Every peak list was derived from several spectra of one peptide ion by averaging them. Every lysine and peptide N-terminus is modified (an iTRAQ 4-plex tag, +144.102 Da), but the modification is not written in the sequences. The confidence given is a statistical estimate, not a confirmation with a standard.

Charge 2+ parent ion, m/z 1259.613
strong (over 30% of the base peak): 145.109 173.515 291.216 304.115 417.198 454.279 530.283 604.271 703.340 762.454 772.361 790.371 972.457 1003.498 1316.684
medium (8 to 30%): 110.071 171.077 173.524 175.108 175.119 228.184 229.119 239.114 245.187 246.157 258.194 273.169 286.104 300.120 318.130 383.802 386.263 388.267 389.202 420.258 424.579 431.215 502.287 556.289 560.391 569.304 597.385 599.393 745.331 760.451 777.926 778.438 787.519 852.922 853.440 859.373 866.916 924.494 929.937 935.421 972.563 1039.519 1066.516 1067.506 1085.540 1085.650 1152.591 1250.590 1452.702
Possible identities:
1) QESDVSYIGENIDAGNIDYK (0.99)
Mods: only the fixed ones
Monoisotopic mass: 2517.2115 Da
Intensity explained: 35%
Assigned peaks: 454.279 [y2]; 604.271 [b4]; 291.216 [y1]; 703.340 [b5]; 790.371 [b6]; 145.109 [tag ion]; 772.361 [b6-18]; 924.494 [y7]; 569.304 [y3]; 1066.516 [b8]; 1039.519 [y8]; 273.169 [b1]; 935.421 [b7-18]; 1452.702 [y12]; 1152.591 [y9]; 1067.506 [b8 13C]

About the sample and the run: The biological material was derived from Plasmodium falciparum. The fragmentation method was HCD.